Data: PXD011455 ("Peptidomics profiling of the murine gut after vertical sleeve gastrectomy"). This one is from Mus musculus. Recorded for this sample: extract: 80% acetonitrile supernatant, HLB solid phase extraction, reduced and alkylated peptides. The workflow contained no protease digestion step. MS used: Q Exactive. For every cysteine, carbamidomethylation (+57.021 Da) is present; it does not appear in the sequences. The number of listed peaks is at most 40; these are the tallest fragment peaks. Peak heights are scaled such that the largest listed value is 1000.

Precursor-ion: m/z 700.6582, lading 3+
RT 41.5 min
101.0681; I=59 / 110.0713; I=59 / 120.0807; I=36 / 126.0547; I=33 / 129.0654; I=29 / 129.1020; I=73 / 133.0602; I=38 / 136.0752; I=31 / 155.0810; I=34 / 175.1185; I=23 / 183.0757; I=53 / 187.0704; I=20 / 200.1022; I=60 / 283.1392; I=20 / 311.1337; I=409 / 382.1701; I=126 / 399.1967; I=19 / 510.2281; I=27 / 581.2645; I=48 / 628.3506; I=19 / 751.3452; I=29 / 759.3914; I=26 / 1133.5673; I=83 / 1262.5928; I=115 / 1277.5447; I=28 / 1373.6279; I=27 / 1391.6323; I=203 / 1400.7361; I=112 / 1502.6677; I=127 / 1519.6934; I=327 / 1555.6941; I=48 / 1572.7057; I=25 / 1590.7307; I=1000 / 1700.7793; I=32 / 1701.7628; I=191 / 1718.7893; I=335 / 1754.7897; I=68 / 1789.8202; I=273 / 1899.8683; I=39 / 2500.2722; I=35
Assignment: [Gln->pyro-Glu]-QAQAQAQEETCIMAPRER
Estimated confidence: confident, 99%
Alternatives: none in contention
PTMs: cyclisation to pyroglutamate on the N-terminus
Calculated monoisotopic mass: 2098.9524 Da
Mass error: +0.2 ppm
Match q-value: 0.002
Source protein: Trefoil factor 1 (Tff1, Q08423)
Residues: 24-41
Neutral mass: 2098.953 Da
Order taken from the database: Q1-A2, E9-I12, A14-E17
Peak identities:
y1 175.1185
y5 628.3506
y6 759.3914
y10 1262.5928
y11 1391.6323
y12 1519.6934
y13 1590.7307
y14 1718.7893
y15 1789.8202
b2 183.0757
b3 311.1337
b4 382.1701
b5 510.2281
b6 581.2645
y11-18 1373.6279
y12-17 1502.6677
y12-18(2+) 751.3452
y13-18 1572.7057
y14-18 1700.7793
y14-17 1701.7628
y16-18 1899.8683
a2 155.0810
a3 283.1392
int(AQ) 200.1022
int(AQAQ) 399.1967